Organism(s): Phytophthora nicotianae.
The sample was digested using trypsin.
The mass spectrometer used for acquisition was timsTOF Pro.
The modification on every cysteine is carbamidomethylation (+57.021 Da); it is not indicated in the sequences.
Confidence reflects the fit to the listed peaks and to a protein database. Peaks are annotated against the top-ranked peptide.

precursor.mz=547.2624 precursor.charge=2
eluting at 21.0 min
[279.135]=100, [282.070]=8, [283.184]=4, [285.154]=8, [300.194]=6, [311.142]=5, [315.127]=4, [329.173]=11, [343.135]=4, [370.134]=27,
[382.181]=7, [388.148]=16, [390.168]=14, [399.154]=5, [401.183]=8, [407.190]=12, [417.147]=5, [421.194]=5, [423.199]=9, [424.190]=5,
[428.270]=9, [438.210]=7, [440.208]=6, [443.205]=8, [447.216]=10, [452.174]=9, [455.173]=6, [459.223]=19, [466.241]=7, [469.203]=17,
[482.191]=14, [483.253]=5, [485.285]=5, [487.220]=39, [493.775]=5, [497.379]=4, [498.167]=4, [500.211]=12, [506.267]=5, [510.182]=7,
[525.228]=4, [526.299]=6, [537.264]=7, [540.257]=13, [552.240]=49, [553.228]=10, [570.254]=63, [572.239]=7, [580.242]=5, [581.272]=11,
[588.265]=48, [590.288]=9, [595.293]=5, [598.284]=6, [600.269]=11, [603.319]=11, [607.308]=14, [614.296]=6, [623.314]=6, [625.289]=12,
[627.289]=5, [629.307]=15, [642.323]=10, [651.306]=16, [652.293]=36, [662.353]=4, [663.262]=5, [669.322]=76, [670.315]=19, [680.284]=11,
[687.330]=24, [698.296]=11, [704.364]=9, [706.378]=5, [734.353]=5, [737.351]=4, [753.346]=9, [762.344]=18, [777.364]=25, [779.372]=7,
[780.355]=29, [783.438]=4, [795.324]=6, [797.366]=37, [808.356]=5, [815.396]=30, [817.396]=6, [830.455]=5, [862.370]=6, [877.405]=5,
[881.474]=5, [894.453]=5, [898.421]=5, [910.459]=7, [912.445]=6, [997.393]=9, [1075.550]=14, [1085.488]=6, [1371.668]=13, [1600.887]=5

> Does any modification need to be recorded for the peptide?
The answer is no.

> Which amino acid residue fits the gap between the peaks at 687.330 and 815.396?
The spacing comes out at 128.066. That corresponds to glutamine (Q), residue mass 128.059.

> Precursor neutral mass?
(m/z − 1.00728) × 2 = 1092.510 Da.

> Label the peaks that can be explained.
{"y2": 279.135, "y3": 407.190, "y4": 506.267, "y5": 607.308, "y6": 706.378, "b4": 388.148, "b5": 487.220, "b6": 588.265, "b7": 687.330, "b8": 815.396, "b9": 912.445, "y3-NH3": 390.168, "y5-NH3": 590.288, "b4-H2O": 370.134, "b5-H2O": 469.203, "b6-H2O": 570.254, "b7-H2O": 669.322, "b7-NH3": 670.315, "b8-H2O": 797.366, "a5": 459.223, "internal-VTV": 300.194}

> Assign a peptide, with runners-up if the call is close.
ADNSVTVQPY, probability 99%

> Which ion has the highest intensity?
That's y2 at m/z 279.135, in other words the last 2 residues (PY), charge 1+.